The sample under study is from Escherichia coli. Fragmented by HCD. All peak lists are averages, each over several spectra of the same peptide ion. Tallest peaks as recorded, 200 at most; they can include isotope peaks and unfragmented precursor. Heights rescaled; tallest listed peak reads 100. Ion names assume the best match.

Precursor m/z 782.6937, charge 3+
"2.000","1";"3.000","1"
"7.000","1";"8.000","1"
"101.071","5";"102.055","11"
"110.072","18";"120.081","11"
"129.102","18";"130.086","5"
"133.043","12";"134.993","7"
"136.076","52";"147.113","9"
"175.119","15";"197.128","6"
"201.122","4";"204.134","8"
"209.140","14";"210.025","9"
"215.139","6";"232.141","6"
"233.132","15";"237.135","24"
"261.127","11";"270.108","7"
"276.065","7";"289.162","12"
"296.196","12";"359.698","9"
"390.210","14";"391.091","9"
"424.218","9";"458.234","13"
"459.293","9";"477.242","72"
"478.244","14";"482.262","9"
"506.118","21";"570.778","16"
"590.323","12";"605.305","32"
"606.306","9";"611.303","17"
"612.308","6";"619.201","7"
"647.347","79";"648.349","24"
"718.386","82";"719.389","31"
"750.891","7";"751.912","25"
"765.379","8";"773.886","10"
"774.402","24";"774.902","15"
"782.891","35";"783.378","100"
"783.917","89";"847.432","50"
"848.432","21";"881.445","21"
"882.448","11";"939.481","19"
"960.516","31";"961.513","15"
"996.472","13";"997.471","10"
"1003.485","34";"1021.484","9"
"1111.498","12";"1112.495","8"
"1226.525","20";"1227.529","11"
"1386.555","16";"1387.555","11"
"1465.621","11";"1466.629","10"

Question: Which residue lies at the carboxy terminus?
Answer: Arginine (R).

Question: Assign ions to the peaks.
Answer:
y1 175.119
y2 232.141
y3 289.162
y4 390.210
y5 477.242
y6 590.323
y7 647.347
y9 881.445
y10 996.472
y11 1111.498
y12 1226.525
y13 1386.555
b2 237.135
b6 605.305
b7 718.386
b7++ 359.698
b8 847.432
b8++ 424.218
b9 960.516
b13 1465.621
a2 209.140
int. VP 197.128
int. IS 201.122
int. PGD 270.108
int. C(+57.02)D 276.065
int. C(+57.02)DD 391.091
int. PGDVI 482.262
int. C(+57.02)DDD 506.118
int. PGDVIE 611.303
immonium E 102.055
immonium H 110.072
immonium C(cam) 133.043
immonium Y 136.076
y5 13C 478.244
b6 13C 606.306
int. PGDVIE 13C 612.308
y7 13C 648.349
b7 13C 719.389
b8 13C 848.432
y9 13C 882.448
b9 13C 961.513
y10 13C 997.471
y11 13C 1112.495
y12 13C 1227.529
y13 13C 1387.555
b13 13C 1466.629

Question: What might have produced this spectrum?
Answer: HVPGDVIEIC(+57.02)DDDYAGISTGGR (confidence 99%)

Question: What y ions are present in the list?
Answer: y1, y2, y3, y4, y5, y6, y7, y9, y10, y11, y12 and y13.